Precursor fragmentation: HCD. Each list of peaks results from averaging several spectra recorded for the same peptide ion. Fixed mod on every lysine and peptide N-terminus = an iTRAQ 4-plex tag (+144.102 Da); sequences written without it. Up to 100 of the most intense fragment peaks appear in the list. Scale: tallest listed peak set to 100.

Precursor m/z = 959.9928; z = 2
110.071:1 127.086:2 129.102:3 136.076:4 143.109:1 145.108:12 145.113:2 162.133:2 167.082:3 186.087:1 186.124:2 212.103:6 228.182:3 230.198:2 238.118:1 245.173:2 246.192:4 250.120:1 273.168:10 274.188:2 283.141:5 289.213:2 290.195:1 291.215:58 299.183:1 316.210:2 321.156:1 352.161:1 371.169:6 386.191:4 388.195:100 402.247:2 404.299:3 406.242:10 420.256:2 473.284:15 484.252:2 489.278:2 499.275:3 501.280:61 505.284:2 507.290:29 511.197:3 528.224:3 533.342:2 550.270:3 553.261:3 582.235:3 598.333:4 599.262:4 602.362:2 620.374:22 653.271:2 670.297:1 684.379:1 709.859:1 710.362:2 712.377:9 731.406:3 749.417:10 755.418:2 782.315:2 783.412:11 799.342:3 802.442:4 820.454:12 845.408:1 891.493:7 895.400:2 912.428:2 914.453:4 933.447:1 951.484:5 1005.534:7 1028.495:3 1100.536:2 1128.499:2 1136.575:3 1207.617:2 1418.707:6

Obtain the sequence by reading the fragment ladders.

With m/z 959.9928 and charge 2+, the precursor has a neutral mass of 1917.971 Da.

From the C-terminus, the y series, with water plus one proton (19.018) as its origin:
y1 291.215: +272.197 = K(+144.10)
y2 406.242: +115.027 = D
y3 507.290: +101.048 = T
y4 620.374: +113.084 = L/I
y5 749.417: +129.043 = E
y6 820.454: +71.037 = A
y7 891.493: +71.039 = A
y8 1005.534: +114.041 = N
y9 1136.575: +131.041 = M
y10 1207.617: +71.042 = A
y12 1418.707: +211.090 = a gap that fits N + P (order open)
Remainder from the last y ion to MH+: 500.27 = a gap, left open

b ladder as read from the N-terminus, with a proton (1.007) as the base:
b1 273.168: +272.161 = Q with the terminal +144.10
b2 388.195: +115.027 = D
b3 501.280: +113.085 = L/I
b4 598.333: +97.053 = P
b5 712.377: +114.044 = N
b6 783.412: +71.035 = A
b7 914.453: +131.041 = M
b8 1028.495: +114.042 = N

The peptide comes out as QDLPNAMNAAEITDK, calculated mass 1917.971 Da. Caveat: nothing in these steps tells L from I.

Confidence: 99%
Interpreted peaks:
y1	291.215
y2	406.242
y3	507.290
y4	620.374
y5	749.417
y6	820.454
y7	891.493
y8	1005.534
y9	1136.575
y10	1207.617
y12	1418.707
y12(2+)	709.859
b1	273.168
b2	388.195
b3	501.280
b4	598.333
b5	712.377
b6	783.412
b7	914.453
b8	1028.495
y1-17	274.188
y3-18	489.278
y4-18	602.362
y5-18	731.406
y6-18	802.442
b2-17	371.169
b3-17	484.252
a1	245.173
a3	473.284
a5	684.379
a6	755.418
precursor-17(2+)	951.484
int(NA)	186.087
int(PN)	212.103
int(PNA)	283.141
int(PNAMN)	528.224
int(PNAMNA)	599.262
intact tag	145.108
y12(2+) isotope	710.362